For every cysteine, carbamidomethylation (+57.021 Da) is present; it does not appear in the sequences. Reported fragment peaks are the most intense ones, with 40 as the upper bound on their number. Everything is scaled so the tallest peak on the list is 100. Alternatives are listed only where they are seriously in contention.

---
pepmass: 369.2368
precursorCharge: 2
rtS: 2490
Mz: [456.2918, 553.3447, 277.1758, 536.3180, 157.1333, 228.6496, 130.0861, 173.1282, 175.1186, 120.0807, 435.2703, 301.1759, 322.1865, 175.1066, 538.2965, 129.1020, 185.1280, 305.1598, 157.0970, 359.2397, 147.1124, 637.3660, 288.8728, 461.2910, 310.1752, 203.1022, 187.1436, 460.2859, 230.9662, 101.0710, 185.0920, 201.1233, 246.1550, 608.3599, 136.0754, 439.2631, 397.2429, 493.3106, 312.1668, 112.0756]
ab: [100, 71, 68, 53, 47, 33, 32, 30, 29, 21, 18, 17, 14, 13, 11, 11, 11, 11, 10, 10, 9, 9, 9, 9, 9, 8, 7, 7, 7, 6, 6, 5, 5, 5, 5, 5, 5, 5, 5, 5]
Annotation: 175.1186 -> y1+, 246.1550 -> y2+, 359.2397 -> y3+, 456.2918 -> y4+, 228.6496 -> y4++, 553.3447 -> y5+, 277.1758 -> y5++, 185.1280 -> b2+, 439.2631 -> y4-NH3+, 536.3180 -> y5-NH3+, 157.1333 -> a2+
Best match: ALPPIAR
Assignment confidence: very strong
Other candidates: none close
PTMs: none | Mass error: -0.7 ppm | Share of listed intensity explained: 58% | Bonds covered: 5 of 6 | Source protein: Spondin-2 (SPON2, Q9BUD6) | Location: 232-238 | Protein's organism: Homo sapiens | Neutral mass: 736.459 Da | Order not shown by the fragments: A1-L2

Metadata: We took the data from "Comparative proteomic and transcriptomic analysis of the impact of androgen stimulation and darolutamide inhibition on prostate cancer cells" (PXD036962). Sample origin: Homo sapiens. Experimental condition: strain: VCaP; material: prostate cancer cell line. The digest was prepared with trypsin. Acquired on Q Exactive Plus with HCD.